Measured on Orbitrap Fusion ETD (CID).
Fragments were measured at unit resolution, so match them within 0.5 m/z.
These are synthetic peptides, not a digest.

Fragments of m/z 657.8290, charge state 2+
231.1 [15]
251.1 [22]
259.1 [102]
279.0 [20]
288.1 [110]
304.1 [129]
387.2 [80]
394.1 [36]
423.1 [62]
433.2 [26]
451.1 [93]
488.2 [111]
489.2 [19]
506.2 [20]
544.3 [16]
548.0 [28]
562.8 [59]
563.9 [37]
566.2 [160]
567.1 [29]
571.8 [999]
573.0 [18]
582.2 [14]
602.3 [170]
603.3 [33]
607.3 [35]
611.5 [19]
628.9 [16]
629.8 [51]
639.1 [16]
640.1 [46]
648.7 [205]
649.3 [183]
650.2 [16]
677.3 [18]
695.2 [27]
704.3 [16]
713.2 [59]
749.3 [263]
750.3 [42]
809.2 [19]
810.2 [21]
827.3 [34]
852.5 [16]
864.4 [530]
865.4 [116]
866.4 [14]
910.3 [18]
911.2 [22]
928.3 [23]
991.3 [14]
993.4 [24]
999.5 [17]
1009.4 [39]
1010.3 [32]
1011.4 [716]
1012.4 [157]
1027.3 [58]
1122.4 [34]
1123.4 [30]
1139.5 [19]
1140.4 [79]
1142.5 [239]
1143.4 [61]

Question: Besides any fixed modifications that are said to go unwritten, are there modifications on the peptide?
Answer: No modification to report.

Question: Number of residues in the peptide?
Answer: A total of 11 residues.

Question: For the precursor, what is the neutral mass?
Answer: (m/z − 1.00728) × 2 = 1313.643 Da.

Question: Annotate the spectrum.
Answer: 288.1 -> y2 +LR | 387.2 -> y3 +V | 488.2 -> y4 +T | 602.3 -> y5 +N | 749.3 -> y6 +F | 864.4 -> y7 +D | 1011.4 -> y8 +F | 1142.5 -> y9 +M | 571.8 -> y9++ | 607.3 -> y10++ +A | 304.1 -> b3 +TAM | 451.1 -> b4 +F | 566.2 -> b5 +D | 713.2 -> b6 +F | 827.3 -> b7 +N | 928.3 -> b8 +T | 1027.3 -> b9 +V | 1140.4 -> b10 +L | 993.4 -> y8-H2O | 433.2 -> b4-H2O | 548.0 -> b5-H2O | 695.2 -> b6-H2O | 809.2 -> b7-H2O | 810.2 -> b7-NH3 | 910.3 -> b8-H2O | 911.2 -> b8-NH3 | 1009.4 -> b9-H2O | 1122.4 -> b10-H2O | 423.1 -> a4 | 648.7 -> precursor-H2O++ | 489.2 -> y4 isotope | 567.1 -> b5 isotope | 603.3 -> y5 isotope | 750.3 -> y6 isotope | 865.4 -> y7 isotope | 1012.4 -> y8 isotope | 1143.4 -> y9 isotope

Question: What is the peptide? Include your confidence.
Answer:
1) TAMFDFNTVLR (99%)